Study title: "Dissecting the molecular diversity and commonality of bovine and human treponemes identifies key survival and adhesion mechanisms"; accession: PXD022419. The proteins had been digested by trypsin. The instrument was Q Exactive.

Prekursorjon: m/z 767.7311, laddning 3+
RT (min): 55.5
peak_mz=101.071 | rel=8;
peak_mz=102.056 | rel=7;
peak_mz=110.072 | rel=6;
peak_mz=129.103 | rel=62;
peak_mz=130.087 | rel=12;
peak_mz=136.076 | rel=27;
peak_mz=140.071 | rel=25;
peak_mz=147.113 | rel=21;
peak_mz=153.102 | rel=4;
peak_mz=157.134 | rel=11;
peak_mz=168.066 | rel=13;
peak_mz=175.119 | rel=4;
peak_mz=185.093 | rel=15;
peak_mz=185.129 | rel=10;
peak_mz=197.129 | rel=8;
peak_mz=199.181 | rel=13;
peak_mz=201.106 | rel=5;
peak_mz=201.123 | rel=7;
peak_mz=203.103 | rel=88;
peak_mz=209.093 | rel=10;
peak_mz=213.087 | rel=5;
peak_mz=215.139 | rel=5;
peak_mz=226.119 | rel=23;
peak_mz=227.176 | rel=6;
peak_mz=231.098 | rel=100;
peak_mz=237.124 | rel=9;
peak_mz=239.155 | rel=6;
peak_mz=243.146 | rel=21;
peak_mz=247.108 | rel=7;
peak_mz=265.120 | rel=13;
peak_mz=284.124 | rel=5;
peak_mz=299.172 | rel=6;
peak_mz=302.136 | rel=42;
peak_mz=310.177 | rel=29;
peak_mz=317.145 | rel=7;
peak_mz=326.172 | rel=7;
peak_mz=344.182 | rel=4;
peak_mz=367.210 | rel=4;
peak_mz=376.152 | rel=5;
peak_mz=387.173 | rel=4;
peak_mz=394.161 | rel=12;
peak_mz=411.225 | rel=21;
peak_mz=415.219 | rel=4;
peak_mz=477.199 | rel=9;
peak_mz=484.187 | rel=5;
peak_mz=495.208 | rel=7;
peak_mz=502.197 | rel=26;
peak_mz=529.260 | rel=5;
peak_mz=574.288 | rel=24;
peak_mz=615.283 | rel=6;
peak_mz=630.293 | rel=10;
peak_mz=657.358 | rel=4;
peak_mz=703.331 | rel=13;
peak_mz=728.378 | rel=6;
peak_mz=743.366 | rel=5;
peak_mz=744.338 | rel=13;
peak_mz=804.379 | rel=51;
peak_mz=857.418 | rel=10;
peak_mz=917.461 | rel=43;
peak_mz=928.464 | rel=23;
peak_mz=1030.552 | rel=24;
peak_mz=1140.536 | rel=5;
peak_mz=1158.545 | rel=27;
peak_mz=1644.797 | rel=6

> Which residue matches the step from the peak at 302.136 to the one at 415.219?
Delta = 113.083; match: leucine or isoleucine (L/I) (residue mass 113.084).

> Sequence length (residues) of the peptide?
Residue count: 20.

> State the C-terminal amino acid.
Lysine, i.e. K.

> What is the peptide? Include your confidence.
TEALNKPMGTDILITEYTYK
Confidence: 99%

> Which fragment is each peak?
102.056,Imm-E
129.103,y1-H2O
130.087,y1-NH3
136.076,Imm-Y
147.113,y1
157.134,AL-CO internal
185.129,AL internal
197.129,IT-H2O internal
199.181,IL-CO internal
203.103,a2
213.087,b2-H2O
215.139,IT internal
227.176,IL internal
231.098,b2
237.124,YT-CO internal
243.146,NK internal
247.108,YT-H2O internal
265.120,YT internal
284.124,b3-H2O
299.172,ALN internal
302.136,b3
310.177,y2
326.172,ITE-H2O internal
344.182,ITE internal
376.152,TEY-H2O internal
387.173,PMGT internal
394.161,TEY internal
411.225,y3
415.219,b4
495.208,TEYT internal
502.197,PMGTD internal
529.260,b5
574.288,y4
615.283,PMGTDI internal
657.358,b6
703.331,y5
804.379,y6
917.461,y7
1030.552,y8
1140.536,b11-H2O
1158.545,b11

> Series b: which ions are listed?
b2, b3, b4, b5, b6 and b11.

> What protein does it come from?
HAMP domain-containing protein (HMPREF9195_01860, A0AA87TEF3, Treponema medium), residues 546 to 565.

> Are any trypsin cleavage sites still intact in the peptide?
No.

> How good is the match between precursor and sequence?
The error is +4.5 ppm, given a calculated m/z of 767.7276.